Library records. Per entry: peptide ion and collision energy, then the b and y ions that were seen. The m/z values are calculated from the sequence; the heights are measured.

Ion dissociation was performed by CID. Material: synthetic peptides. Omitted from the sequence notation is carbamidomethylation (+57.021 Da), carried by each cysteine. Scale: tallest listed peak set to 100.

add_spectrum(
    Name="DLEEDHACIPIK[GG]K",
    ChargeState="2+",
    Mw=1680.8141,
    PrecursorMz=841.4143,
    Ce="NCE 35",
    ions=[(358.161,3,"b3"),(370.148,1,"b6^2+"),(389.251,23,"y2"),(472.273,3,"y7^2+"),(487.203,2,"b4"),(502.335,2,"y3"),(540.803,16,"y8^2+"),(542.224,1,"b9^2+"),(590.751,2,"b10^2+"),(598.316,7,"y9^2+"),(599.388,100,"y4"),(602.230,3,"b5"),(647.293,1,"b11^2+"),(662.838,8,"y10^2+"),(712.472,15,"y5"),(727.359,95,"y11^2+"),(739.289,17,"b6"),(768.362,10,"b12^2+"),(783.901,80,"y12^2+"),(810.326,43,"b7"),(872.502,21,"y6"),(943.539,26,"y7"),(970.357,29,"b8"),(1080.598,14,"y8"),(1083.441,91,"b9"),(1180.494,3,"b10"),(1195.625,13,"y9"),(1293.578,19,"b11"),(1324.668,3,"y10"),(1535.716,2,"b12")]
)

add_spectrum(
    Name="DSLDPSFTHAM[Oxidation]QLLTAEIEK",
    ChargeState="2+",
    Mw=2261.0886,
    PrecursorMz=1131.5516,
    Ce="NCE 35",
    ions=[(389.239,2,"y3"),(518.282,3,"y4"),(589.319,3,"y5"),(690.367,7,"y6"),(700.366,1,"y12^2+"),(750.890,1,"y13^2+"),(762.330,2,"b7"),(786.872,1,"b14^2+"),(803.451,4,"y7"),(824.424,2,"y14^2+"),(837.396,2,"b15^2+"),(863.378,2,"b8"),(872.914,2,"b16^2+"),(916.535,100,"y8"),(937.435,2,"b17^2+"),(973.980,3,"y17^2+"),(1000.437,6,"b9"),(1030.522,1,"y18^2+"),(1044.594,3,"y9"),(1058.499,1,"b19^2+"),(1071.474,3,"b10"),(1074.038,13,"y19^2+"),(1191.629,4,"y10"),(1218.510,2,"b11"),(1262.666,6,"y11"),(1346.568,2,"b12"),(1399.725,7,"y12"),(1459.652,3,"b13"),(1500.773,7,"y13"),(1572.736,5,"b14"),(1673.784,2,"b15"),(1744.821,2,"b16"),(1831.926,1,"y16"),(1873.864,2,"b17"),(1986.948,1,"b18")]
)

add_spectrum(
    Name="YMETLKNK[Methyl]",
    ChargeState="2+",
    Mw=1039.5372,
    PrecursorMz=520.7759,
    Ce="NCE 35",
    ions=[(161.128,2,"y1"),(275.171,8,"y2"),(295.111,18,"b2"),(309.203,2,"y5^2+"),(373.724,16,"y6^2+"),(403.266,14,"y3"),(424.154,7,"b3"),(439.244,31,"y7^2+"),(516.350,6,"y4"),(617.398,41,"y5"),(638.285,3,"b5"),(746.441,100,"y6"),(877.481,9,"y7"),(880.423,3,"b7")]
)

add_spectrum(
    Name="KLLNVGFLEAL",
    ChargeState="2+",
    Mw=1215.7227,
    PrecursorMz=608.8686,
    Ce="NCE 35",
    ions=[(203.139,15,"y2"),(242.186,1,"b2"),(332.182,9,"y3"),(355.270,11,"b3"),(443.281,3,"b8^2+"),(445.266,20,"y4"),(469.313,9,"b4"),(507.803,23,"b9^2+"),(543.321,100,"b10^2+"),(568.382,44,"b5"),(592.334,4,"y5"),(625.403,4,"b6"),(649.356,24,"y6"),(748.424,14,"y7"),(772.472,33,"b7"),(862.467,19,"y8"),(885.556,34,"b8"),(975.551,5,"y9"),(1014.598,64,"b9"),(1085.635,20,"b10")]
)

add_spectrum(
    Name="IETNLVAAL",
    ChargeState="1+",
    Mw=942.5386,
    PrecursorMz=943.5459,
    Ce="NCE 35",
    ions=[(344.182,1,"b3"),(458.225,3,"b4"),(486.329,1,"y5"),(571.309,10,"b5"),(600.372,2,"y6"),(670.377,43,"b6"),(701.419,5,"y7"),(741.414,40,"b7"),(812.451,100,"b8"),(830.462,5,"y8")]
)

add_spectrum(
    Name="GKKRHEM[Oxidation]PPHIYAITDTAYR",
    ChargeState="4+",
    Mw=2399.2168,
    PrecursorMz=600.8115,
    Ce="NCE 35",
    ions=[(338.182,3,"y2"),(363.674,2,"y6^2+"),(405.545,10,"b10^3+"),(409.219,6,"y3"),(420.217,2,"y7^2+"),(442.232,1,"b7^2+"),(443.240,23,"b11^3+"),(497.594,44,"b12^3+"),(510.267,14,"y4"),(521.273,100,"b13^3+"),(537.267,2,"y9^2+"),(539.285,1,"b9^2+"),(558.968,26,"b14^3+"),(592.651,5,"b15^3+"),(593.809,1,"y10^2+"),(607.379,21,"b5"),(625.294,24,"y5"),(630.993,18,"b16^3+"),(644.309,1,"y16^3+"),(664.356,26,"b11^2+"),(688.355,3,"b18^3+"),(726.342,39,"y6"),(736.421,1,"b6"),(739.041,6,"y18^3+"),(745.888,6,"b12^2+"),(759.391,1,"y13^2+"),(781.406,27,"b13^2+"),(837.948,18,"b14^2+"),(839.426,17,"y7"),(888.472,2,"b15^2+"),(910.463,16,"y8"),(945.986,2,"b16^2+"),(1073.526,6,"y9")]
)

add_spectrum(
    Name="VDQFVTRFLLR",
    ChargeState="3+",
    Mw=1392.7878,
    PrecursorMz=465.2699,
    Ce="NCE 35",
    ions=[(215.103,9,"b2"),(288.203,3,"y2"),(343.161,4,"b3"),(352.732,2,"y5^2+"),(401.287,3,"y3"),(403.256,9,"y6^2+"),(423.727,3,"b7^2+"),(452.790,13,"y7^2+"),(490.230,2,"b4"),(526.324,25,"y8^2+"),(548.355,6,"y4"),(553.803,2,"b9^2+"),(590.353,100,"y9^2+"),(647.867,35,"y10^2+")]
)

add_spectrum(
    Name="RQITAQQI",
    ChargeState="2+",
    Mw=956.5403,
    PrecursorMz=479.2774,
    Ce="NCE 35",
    ions=[(260.160,16,"y2"),(285.167,3,"b2"),(349.701,21,"b6^2+"),(388.219,6,"y3"),(398.251,20,"b3"),(413.730,100,"b7^2+"),(459.256,5,"y4"),(499.299,16,"b4"),(560.304,11,"y5"),(570.336,22,"b5"),(673.388,2,"y6"),(698.394,40,"b6"),(826.453,13,"b7")]
)